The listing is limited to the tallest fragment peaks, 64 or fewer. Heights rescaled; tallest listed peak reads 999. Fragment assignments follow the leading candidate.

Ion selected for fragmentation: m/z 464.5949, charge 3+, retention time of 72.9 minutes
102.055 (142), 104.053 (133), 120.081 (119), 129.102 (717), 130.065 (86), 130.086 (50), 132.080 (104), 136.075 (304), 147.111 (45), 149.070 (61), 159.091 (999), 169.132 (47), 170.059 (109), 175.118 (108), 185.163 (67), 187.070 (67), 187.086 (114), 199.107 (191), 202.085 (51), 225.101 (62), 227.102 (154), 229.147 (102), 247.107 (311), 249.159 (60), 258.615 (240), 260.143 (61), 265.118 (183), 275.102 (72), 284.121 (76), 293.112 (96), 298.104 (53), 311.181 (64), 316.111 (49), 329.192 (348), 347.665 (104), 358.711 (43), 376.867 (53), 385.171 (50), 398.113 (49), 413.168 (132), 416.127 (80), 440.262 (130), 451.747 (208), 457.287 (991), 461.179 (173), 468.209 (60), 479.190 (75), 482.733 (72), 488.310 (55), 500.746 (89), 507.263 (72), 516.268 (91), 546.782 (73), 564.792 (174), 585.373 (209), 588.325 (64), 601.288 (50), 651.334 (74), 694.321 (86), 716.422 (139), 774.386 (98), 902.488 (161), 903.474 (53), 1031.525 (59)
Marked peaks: 175.118 is y1+ | 347.665 is b6++ | 488.310 is y4+ | 585.373 is y5+ | 694.321 is b6+
Call: GHDRLDLPVTIR (fairly high)
Elemental formula: C60H102N20O18
Calculated monoisotopic mass: 1390.7681 Da
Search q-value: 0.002
Neutral mass: 1390.763 Da
Order not shown by the fragments: G1-D6, V9-I11
Likely also present: EYWMDPEGEMKPGRK [z=4] - 147.111 is y1+ | 293.112 is b2+ | 457.287 is y4+ | 479.190 is b3+ | 716.422 is y6+ | 902.488 is y8+ | 1031.525 is y9+

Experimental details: This one is from Sus scrofa domesticus. Cleavage enzyme: trypsin. Measured on Q Exactive HF (HCD).